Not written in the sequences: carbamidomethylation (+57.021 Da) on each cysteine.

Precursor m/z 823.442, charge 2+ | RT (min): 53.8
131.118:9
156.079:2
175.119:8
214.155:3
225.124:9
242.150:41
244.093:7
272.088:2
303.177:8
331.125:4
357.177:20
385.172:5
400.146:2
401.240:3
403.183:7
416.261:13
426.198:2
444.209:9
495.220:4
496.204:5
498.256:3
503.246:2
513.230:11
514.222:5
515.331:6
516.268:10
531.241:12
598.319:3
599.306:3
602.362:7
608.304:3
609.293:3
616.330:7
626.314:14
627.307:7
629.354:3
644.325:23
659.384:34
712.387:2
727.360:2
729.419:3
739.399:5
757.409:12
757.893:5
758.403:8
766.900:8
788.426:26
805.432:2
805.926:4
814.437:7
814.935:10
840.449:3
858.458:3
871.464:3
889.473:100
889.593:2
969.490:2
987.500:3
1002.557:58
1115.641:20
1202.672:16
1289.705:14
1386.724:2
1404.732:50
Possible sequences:
1. IQDSSLITEGSVLQR (99%)
Monoisotopic mass: 1644.8683 Da
Share of listed intensity explained: 87%
Bond coverage: 14 of 14
From protein: Pre-mRNA-splicing factor cwf17 (cwf17, O94620)
Location: 21-35
Neutral mass: 1644.869 Da
Residues whose order the peaks leave open: none
Peak identities: 175.119 (y1) | 214.155 (a2) | 225.124 (b2-NH3) | 242.150 (b2) | 244.093 (internal QD) | 303.177 (y2) | 331.125 (internal QDS) | 357.177 (b3) | 401.240 (internal SSLI) | 403.183 (internal DSSL) | 416.261 (y3) | 426.198 (b4-H2O) | 444.209 (b4) | 503.246 (a5) | 513.230 (b5-H2O) | 515.331 (y4) | 531.241 (b5) | 602.362 (y5) | 616.330 (a6) | 626.314 (b6-H2O) | 644.325 (b6) | 659.384 (y6) | 729.419 (a7) | 739.399 (b7-H2O) | 757.409 (b7) | 757.893 (y14-H2O++) | 766.900 (y14++) | 788.426 (y7) | 814.437 (precursor-H2O++) | 814.935 (precursor-NH3++) | 840.449 (b8-H2O) | 858.458 (b8) | 871.464 (y8-H2O) | 889.473 (y8) | 969.490 (b9-H2O) | 987.500 (b9) | 1002.557 (y9) | 1115.641 (y10) | 1202.672 (y11) | 1289.705 (y12) | 1386.724 (y13-H2O) | 1404.732 (y13)

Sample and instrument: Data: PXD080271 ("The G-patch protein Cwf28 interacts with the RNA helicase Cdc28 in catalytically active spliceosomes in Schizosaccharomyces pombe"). The analysed material came from Schizosaccharomyces pombe. Sample details: strain: h- cwf28-TAP::KanMX4; genotype: Cwf28 C-terminally TAP-tagged; material: tandem affinity purification eluate from cells; treatment: bait: Cwf28-TAP; medium: YE + 5S, 32 °C; extract: tandem affinity purification, tryptic digest. The protease used was trypsin. Data were collected with HCD fragmentation on LTQ Orbitrap Elite.